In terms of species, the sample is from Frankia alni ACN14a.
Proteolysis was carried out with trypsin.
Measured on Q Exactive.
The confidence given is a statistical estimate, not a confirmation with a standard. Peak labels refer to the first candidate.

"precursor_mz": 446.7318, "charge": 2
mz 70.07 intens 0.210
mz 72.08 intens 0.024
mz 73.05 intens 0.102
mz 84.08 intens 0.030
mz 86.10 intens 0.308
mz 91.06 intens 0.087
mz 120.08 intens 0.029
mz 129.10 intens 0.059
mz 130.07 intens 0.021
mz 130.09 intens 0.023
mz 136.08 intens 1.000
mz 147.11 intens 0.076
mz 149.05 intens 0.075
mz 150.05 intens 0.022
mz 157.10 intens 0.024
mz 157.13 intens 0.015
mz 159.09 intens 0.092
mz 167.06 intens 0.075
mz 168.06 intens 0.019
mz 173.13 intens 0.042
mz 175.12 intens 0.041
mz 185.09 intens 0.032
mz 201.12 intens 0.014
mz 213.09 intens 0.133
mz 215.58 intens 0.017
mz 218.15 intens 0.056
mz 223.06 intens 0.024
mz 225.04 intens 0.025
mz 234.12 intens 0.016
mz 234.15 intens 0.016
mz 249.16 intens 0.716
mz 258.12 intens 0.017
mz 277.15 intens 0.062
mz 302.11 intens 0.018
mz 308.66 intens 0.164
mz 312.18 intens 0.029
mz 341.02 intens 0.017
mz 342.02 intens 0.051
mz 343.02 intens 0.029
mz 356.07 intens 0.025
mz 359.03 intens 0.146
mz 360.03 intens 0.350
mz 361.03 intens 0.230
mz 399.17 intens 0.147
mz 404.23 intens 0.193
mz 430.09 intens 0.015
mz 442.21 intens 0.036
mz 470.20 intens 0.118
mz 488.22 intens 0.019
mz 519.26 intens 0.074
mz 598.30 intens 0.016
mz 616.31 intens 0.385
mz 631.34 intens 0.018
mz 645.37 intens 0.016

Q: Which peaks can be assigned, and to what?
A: P immonium at 70.07, K-NH3 immonium at 84.08, L/I immonium at 86.10, y1-H2O at 129.10, y1-NH3 at 130.09, Y immonium at 136.08, y1 at 147.11, W immonium at 159.09, internal PD-CO at 185.09, y2-NH3 at 201.12, internal PD at 213.09, y2 at 218.15, a2 at 249.16, internal WA at 258.12, b2 at 277.15, internal DW at 302.11, y5++ at 308.66, internal PDW at 399.17, y3 at 404.23, internal PDWA at 470.20, y4 at 519.26, y5-H2O at 598.30, y5 at 616.31

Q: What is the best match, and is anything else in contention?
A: YLPDWAK - very strong, 99%

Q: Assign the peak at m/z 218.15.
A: Assignment for m/z 218.15: y2, i.e. the last 2 residues (AK), charge 1+.

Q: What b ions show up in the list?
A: b2.

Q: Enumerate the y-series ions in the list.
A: y1, y2, y3, y4 and y5.

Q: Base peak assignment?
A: The signal at m/z 136.08 corresponds to Y immonium, namely the immonium ion of tyrosine.